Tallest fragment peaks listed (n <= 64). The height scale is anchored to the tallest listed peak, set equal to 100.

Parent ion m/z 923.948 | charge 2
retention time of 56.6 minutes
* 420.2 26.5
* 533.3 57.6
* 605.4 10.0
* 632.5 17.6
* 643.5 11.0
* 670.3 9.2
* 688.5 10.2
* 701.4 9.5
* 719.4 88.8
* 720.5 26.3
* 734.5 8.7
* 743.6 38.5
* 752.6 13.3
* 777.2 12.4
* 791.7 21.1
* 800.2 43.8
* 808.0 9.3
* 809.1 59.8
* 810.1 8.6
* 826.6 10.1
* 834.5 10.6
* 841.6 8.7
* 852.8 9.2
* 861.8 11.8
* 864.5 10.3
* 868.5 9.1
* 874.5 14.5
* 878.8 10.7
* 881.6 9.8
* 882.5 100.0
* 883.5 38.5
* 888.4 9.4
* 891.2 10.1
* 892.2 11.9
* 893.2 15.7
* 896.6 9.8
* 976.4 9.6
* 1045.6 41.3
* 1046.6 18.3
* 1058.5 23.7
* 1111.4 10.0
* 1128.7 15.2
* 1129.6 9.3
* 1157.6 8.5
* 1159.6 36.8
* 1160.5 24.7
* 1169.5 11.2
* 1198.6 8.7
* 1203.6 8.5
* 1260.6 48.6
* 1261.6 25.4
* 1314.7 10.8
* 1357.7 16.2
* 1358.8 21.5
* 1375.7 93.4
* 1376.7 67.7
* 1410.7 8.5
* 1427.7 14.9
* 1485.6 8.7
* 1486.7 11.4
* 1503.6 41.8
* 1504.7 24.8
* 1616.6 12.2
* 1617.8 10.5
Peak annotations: 420.2 [y4], 533.3 [y5], 632.5 [y6], 670.3 [b6-H2O], 688.5 [b6 or y12++], 701.4 [y7-H2O], 719.4 [y7], 720.5 [y7 iso1], 752.6 [y13++], 809.1 [y14++], 864.5 [y8-H2O], 882.5 [y8], 883.5 [y8 iso1], 1045.6 [y9], 1046.6 [y9 iso1], 1128.7 [b9], 1129.6 [b9 iso1], 1159.6 [y10], 1160.5 [y10 iso1], 1198.6 [b10-NH3], 1260.6 [y11], 1261.6 [y11 iso1], 1314.7 [b11], 1357.7 [y12-H2O], 1375.7 [y12], 1376.7 [y12 iso1], 1410.7 [b12-NH3], 1427.7 [b12], 1486.7 [y13-NH3], 1503.6 [y13], 1504.7 [y13 iso1]
Proposed peptide: MVLQDTNYYSVLGTDK [very high, 99%]
Modified residues: none | Bond coverage: 11 of 15 | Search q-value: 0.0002 | Protein: Retrotransposon hot spot (RHS) protein (TCDM_02054, V5BNA2) | Precursor neutral mass: 1845.881 Da

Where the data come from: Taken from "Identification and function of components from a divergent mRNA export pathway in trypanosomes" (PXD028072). The sample under study is from Trypanosoma cruzi Dm28c. Affinity-purified proteins were run into 4–12% NuPAGE gel, silver-stained, excised and digested in-gel with trypsin; peptides were analysed by nano LC-MS/MS on C18 with an Orbitrap (data-dependent CID). Experimental condition: strain: Dm28c; genotype: wild type. The protein sample was treated with trypsin for digestion. The measurements were made on LTQ Orbitrap XL ETD. Fragment m/z values are accurate only to about 0.5.